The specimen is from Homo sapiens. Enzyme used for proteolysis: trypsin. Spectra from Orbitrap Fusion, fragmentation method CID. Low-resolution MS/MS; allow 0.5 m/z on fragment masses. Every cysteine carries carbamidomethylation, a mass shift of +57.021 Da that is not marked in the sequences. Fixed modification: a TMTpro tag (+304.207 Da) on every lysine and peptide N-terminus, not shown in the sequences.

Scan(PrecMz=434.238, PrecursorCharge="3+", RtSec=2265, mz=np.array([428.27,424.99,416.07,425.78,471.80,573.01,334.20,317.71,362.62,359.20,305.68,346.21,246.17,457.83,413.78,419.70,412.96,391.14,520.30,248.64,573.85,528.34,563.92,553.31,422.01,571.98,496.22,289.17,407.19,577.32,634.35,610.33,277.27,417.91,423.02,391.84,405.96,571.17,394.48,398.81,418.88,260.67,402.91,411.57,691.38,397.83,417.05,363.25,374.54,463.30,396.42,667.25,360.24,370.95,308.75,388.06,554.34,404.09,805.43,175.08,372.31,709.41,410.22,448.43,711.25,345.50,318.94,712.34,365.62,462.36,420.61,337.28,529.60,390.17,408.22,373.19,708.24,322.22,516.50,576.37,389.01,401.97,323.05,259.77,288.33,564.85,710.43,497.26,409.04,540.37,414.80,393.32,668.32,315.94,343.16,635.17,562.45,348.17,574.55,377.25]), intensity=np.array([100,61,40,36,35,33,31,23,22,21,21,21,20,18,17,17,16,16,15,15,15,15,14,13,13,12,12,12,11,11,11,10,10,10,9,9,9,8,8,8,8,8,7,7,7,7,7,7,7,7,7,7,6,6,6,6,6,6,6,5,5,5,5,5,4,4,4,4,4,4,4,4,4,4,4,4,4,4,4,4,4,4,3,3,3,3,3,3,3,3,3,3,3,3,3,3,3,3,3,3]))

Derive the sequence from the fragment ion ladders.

The precursor has m/z 434.238 and charge 3+, which gives a neutral mass of 1299.692 Da.

y-ion ladder, read starting at the C-terminus, from H2O plus a proton (19.018):
y1 175.08: +156.06 = R
y2 246.17: +71.09 = A
y3 359.20: +113.03 = L/I
y4 496.22: +137.02 = H
y5 553.31: +57.09 = G
y6 610.33: +57.02 = G
From the last y ion to the intact peptide (MH+): 690.37 = an unassigned stretch

The b series is read from the N-terminus and starts from a proton (1.007):
b2 463.30: +462.29 = possibly A + S, or G + T, after taking off the terminal +304.21
b3 520.30: +57.00 = G
b4 577.32: +57.02 = G
b5 634.35: +57.03 = G
b6 691.38: +57.03 = G
b(n) 805.43: +114.05 = a mass that would fit N, or G + G

Partial sequence: [462.29 Da]GGGGGGHLAR. L is written for L/I.

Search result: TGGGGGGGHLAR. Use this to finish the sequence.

[+304.2071]-TG accounts for the 462.29 gap (calc. 462.276).
The whole peptide comes to 1299.697 Da, against 1299.692 measured.

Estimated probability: 0.99
Matched peaks: [(175.08, "y1"), (246.17, "y2"), (277.27, "y5++"), (305.68, "y6++"), (334.20, "y7++"), (346.21, "b6++"), (359.20, "y3"), (360.24, "y3 13C"), (362.62, "y8++"), (391.14, "y9++"), (419.70, "y10++"), (428.27, "prec-H2O+++"), (463.30, "b2"), (471.80, "b9++"), (496.22, "y4"), (497.26, "y4 13C"), (520.30, "b3"), (528.34, "b10++"), (553.31, "y5"), (554.34, "y5 13C"), (563.92, "b11++"), (577.32, "b4"), (610.33, "y6"), (634.35, "b5"), (635.17, "b5 13C"), (691.38, "b6"), (805.43, "b8")]